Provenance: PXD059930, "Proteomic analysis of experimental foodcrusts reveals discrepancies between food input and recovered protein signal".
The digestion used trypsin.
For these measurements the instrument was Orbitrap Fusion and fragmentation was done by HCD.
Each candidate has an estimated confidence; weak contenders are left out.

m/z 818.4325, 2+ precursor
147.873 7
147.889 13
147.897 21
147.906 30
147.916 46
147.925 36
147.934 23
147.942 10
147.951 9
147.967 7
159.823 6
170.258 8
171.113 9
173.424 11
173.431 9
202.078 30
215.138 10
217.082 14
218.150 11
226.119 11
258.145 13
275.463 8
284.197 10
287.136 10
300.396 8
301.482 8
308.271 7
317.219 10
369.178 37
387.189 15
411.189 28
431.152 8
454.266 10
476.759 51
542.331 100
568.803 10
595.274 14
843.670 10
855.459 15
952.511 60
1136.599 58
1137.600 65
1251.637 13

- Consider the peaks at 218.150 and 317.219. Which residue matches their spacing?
  Measured gap 99.069 versus residue mass 99.068: a match to valine (V).

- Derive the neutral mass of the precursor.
  1634.850 Da, which is the difference m/z − 1.00728 multiplied by 2.

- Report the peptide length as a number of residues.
  16 residues in total.

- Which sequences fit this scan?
  1. IGLSEPSPPTDPQVAK, 99%

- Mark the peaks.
  542.331 y5
1137.600 y11 13C
952.511 y9
1136.599 y11
476.759 y9++
411.189 int. EPSP
855.459 y8
387.189 int. GLSE
595.274 int. PSPPTD
258.145 int. GLS
218.150 y2
317.219 y3
568.803 y11++
284.197 b3
171.113 b2

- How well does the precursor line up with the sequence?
  With a calculated m/z of 818.4331, the error comes to -0.7 ppm.

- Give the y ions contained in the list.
  y2, y3, y5, y8, y9 and y11.

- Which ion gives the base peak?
  Identity of m/z 542.331: y5 - the last 5 residues (PQVAK), charge 1+.

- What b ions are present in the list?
  b2 and b3.